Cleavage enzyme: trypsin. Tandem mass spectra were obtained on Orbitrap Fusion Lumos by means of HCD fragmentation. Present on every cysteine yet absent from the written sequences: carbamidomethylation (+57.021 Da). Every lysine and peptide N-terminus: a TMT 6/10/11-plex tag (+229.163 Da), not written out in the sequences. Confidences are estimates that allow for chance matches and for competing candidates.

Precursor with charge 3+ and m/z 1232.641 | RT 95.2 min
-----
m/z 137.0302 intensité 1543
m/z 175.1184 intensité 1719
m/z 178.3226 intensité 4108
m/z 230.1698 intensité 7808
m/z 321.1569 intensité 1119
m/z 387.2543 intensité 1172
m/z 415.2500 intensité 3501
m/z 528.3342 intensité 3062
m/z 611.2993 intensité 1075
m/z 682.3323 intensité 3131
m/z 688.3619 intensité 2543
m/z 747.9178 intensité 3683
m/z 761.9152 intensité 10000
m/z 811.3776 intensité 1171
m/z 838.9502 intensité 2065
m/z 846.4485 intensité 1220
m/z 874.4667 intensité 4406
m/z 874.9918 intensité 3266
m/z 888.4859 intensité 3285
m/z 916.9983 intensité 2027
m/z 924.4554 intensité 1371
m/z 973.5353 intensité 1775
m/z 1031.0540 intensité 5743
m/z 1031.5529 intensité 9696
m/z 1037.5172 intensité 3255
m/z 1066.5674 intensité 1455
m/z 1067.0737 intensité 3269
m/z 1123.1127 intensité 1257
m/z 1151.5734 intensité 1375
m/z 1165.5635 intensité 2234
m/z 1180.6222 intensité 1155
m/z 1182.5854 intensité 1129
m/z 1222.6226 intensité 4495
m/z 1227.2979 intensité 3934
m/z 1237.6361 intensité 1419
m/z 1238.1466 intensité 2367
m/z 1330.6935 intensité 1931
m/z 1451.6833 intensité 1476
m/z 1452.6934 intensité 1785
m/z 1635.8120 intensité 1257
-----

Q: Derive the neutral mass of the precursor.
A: Using (m/z − 1.00728) × 3, the mass is 3694.901 Da.

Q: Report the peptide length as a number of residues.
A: A total of 28 residues.

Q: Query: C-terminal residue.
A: The residue is arginine (R).

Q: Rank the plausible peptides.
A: GQICWYQKPGVGLDAINDANLLEACIYR
Conf.: very strong

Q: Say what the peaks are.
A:
761.9152: b8^2
1031.5529: b14^2+i
230.1698: whole tag
1031.0540: b14^2
1222.6226: y10
415.2500: b2
888.4859: b11^2
1067.0737: b15^2+i
1037.5172: b6
682.3323: y5
528.3342: b3
688.3619: b4
1238.1466: b18^2+i
1165.5635: b7
838.9502: b10^2
916.9983: b12^2
1452.6934: y12+i
973.5353: b13^2
175.1184: y1
1451.6833: y12
1066.5674: b15^2
1237.6361: b18^2
1151.5734: y9
924.4554: y7
1123.1127: b16^2
1635.8120: y14
387.2543: a2
811.3776: y6
321.1569: y2-NH3
611.2993: y4

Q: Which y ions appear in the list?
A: y1, y4, y5, y6, y7, y9, y10, y12 and y14.

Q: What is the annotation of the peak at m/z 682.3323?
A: The peak at m/z 682.3323 is assigned to y5, which represents the last 5 residues (ACIYR), charge 1+.

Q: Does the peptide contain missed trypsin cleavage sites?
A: It has none.